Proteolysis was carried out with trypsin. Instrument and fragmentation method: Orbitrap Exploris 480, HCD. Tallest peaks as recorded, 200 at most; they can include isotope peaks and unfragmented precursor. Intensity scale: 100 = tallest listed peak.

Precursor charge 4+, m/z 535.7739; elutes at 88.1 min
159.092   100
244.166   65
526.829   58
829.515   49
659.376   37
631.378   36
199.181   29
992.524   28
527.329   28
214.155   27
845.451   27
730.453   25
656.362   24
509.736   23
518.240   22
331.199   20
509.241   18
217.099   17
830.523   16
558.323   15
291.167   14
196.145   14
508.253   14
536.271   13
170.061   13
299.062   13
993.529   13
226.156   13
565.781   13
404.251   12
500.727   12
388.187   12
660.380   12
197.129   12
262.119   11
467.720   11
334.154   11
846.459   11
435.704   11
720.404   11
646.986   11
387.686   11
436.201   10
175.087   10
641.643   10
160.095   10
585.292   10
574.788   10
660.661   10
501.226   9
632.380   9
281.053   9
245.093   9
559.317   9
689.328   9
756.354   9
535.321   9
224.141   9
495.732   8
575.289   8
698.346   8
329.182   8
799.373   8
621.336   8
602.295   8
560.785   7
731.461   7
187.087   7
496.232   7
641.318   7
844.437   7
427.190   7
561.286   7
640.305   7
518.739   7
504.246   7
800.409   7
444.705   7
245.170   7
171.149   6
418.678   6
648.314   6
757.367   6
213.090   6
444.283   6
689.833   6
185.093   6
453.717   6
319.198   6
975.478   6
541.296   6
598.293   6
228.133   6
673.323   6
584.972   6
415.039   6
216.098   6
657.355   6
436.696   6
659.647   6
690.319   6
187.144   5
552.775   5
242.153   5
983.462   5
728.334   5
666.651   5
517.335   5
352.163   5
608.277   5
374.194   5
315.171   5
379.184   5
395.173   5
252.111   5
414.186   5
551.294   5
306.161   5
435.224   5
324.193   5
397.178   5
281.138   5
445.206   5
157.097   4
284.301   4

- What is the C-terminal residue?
  Lysine, K.

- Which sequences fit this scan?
  FNGGGHINHTIFWTNLSPK (confidence 0.99)

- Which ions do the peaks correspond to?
  157.097 y3-18^2, 159.092 W immonium, 160.095 W immonium iso1, 226.156 y2-18, 244.166 y2, 245.093 b2-17, 245.170 y2 iso1, 252.111 internal GGH, 262.119 b2, 329.182 internal TNL, 331.199 y3, 444.283 y4, 467.720 b9^2, 509.241 b10-18^2, 509.736 b10-17^2, 518.240 b10^2, 518.739 b10^2 iso1, 541.296 y5-17, 558.323 y5, 565.781 b11-18^2, 574.788 b11^2, 575.289 b11^2 iso1, 648.314 b12^2, 659.376 y6, 660.380 y6 iso1, 845.451 y7, 846.459 y7 iso1, 992.524 y8, 993.529 y8 iso1
Likely co-fragmented peptide: QIVVNLLGSK [z=2] - 242.153 b2, 291.167 y3, 404.251 y4, 517.335 y5, 631.378 y6, 730.453 y7, 829.515 y8